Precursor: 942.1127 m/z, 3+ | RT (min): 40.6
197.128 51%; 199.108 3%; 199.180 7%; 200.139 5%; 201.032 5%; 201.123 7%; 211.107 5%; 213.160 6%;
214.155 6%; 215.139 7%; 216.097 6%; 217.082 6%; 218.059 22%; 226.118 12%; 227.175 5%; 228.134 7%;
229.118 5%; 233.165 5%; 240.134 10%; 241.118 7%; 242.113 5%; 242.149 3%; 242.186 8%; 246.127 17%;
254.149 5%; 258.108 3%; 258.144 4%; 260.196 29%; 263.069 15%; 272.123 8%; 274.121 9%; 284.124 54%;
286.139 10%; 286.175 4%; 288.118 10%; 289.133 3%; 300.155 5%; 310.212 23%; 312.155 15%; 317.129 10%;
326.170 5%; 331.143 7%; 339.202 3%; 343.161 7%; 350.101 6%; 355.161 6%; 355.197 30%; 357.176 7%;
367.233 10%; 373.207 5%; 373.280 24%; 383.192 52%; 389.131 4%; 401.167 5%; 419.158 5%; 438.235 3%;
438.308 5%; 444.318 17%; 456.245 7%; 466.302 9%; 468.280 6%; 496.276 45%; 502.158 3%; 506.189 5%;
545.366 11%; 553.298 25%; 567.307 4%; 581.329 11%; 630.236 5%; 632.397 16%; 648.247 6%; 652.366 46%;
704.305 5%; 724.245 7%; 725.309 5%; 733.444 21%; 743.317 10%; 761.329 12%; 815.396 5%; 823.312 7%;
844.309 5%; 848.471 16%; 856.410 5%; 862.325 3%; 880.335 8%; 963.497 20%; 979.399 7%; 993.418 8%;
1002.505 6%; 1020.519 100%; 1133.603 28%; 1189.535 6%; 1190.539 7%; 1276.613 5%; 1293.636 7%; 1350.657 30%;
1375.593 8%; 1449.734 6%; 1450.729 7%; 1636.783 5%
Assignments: 260.196 (y2), 373.280 (y3), 444.318 (y4), 545.366 (y5), 632.397 (y6), 733.444 (y7), 848.471 (y8), 963.497 (y9), 1020.519 (y10), 1133.603 (y11), 567.307 (y11^2), 1293.636 (y12), 1350.657 (y13), 1449.734 (y14), 284.124 (b3), 383.192 (b4), 496.276 (b5), 553.298 (b6), 652.366 (b7), 1189.535 (b12), 1375.593 (b14), 242.186 (y2-H2O), 1002.505 (y10-H2O), 1276.613 (y12-NH3), 355.197 (a4), 468.280 (a5), 197.128 (int. PV), 199.180 (int. LL-CO), 201.123 (int. EV-CO), 211.107 (int. EV-H2O), 213.160 (int. VL), 217.082 (int. DT), 218.059 (int. GC(cam)), 227.175 (int. LL), 229.118 (int. EV), 246.127 (int. C(cam)L-CO), 263.069 (int. DM(ox)), 272.123 (int. GVD), 274.121 (int. C(cam)L), 286.139 (int. GEV), 286.175 (int. TAL), 288.118 (int. TGE), 310.212 (int. PVL), 312.155 (int. DPV), 317.129 (int. VGC(cam)), 331.143 (int. GC(cam)L), 343.161 (int. GEVG), 350.101 (int. DM(ox)S), 367.233 (int. PVLG), 373.207 (int. STAL), 389.131 (int. GDDT), 401.167 (int. LGDD), 419.158 (int. GVDM(ox)), 466.302 (int. PVLGV), 581.329 (int. PVLGVD), 1190.539 (b12 13C), 1450.729 (y14 13C)
Leading candidate: ADPVLGVDM(ox)SSTGEVGC(cam)LGDDTSTALLK
Reliability: 0.99
Calculated monoisotopic mass: 2823.3154 Da
Explained intensity: 79%
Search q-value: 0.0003

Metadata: The sample was digested using trypsin. The fragmentation method was HCD, and the measurements were made on Q Exactive.